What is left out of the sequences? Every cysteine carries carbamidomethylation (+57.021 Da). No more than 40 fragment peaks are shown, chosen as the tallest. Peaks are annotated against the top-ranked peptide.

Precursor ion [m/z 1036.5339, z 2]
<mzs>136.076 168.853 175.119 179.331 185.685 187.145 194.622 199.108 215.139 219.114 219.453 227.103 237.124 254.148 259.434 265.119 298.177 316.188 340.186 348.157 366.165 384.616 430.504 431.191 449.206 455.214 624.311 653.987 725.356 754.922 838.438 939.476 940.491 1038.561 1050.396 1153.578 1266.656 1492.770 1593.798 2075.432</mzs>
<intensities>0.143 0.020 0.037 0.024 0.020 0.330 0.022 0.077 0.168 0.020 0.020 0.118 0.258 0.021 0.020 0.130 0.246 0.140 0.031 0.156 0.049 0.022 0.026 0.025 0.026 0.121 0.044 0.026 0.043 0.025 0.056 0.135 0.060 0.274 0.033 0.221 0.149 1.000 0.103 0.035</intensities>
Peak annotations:
m/z 175.119: y1
m/z 624.311: y5
m/z 725.356: y6
m/z 838.438: y7
m/z 939.476: y8
m/z 1038.561: y9
m/z 1153.578: y10
m/z 1266.656: y11
m/z 1492.770: y13
m/z 1593.798: y14
m/z 215.139: b2
m/z 316.188: b3
m/z 298.177: b3-H2O
m/z 187.145: a2
m/z 199.108: internal-TP
m/z 227.103: internal-PE
m/z 237.124: internal-TY-CO
m/z 265.119: internal-TY
m/z 340.186: internal-PEL
m/z 348.157: internal-TYT-H2O
m/z 366.165: internal-TYT
m/z 455.214: internal-PELD
m/z 136.076: imm(Y)
ID: TLTYTPELDVTLTNATYR (high, 99%)
Precursor mass error: +2.8 ppm
Share of listed intensity explained: 90%
Protein: Uncharacterized protein (HMPREF9195_00888, A0AA87NR89)
Precursor neutral mass: 2071.053 Da
Order taken from the database: T1-L2, P6-E7, N14-Y17

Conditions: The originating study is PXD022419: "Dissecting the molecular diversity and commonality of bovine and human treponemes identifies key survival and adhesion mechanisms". Recorded for this sample: material: cell pellet. Digestion of the proteins employed trypsin. The mass spectrometer was Q Exactive.